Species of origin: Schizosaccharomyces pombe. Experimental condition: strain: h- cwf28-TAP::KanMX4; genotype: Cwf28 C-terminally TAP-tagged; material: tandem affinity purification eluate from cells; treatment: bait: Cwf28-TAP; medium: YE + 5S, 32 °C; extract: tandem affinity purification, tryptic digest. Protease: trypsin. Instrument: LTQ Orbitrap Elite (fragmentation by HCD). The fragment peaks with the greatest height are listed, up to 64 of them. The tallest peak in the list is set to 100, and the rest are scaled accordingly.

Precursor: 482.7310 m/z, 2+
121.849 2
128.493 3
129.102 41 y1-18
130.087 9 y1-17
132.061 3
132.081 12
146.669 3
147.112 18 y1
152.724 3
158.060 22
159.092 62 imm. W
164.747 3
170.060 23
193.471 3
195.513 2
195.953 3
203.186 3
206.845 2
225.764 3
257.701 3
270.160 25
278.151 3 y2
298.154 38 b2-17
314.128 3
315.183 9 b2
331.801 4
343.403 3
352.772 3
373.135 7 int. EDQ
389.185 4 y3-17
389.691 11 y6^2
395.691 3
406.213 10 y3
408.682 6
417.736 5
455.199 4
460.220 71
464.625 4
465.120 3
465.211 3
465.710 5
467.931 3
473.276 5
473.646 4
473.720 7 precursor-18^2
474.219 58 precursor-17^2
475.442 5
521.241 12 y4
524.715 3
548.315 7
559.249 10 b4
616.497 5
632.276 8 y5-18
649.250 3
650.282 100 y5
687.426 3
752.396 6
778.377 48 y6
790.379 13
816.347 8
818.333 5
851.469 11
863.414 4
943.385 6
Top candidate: WKEDQMK - 0.99
Formula: C42H65N11O13S
Calculated monoisotopic mass: 963.4484 Da
Mass error: -1.0 ppm
Share of listed intensity explained: 58%
Cleavages seen: 6 of 6
Taxon: Schizosaccharomyces pombe
Measured neutral mass: 963.447 Da
Order not shown by the fragments: none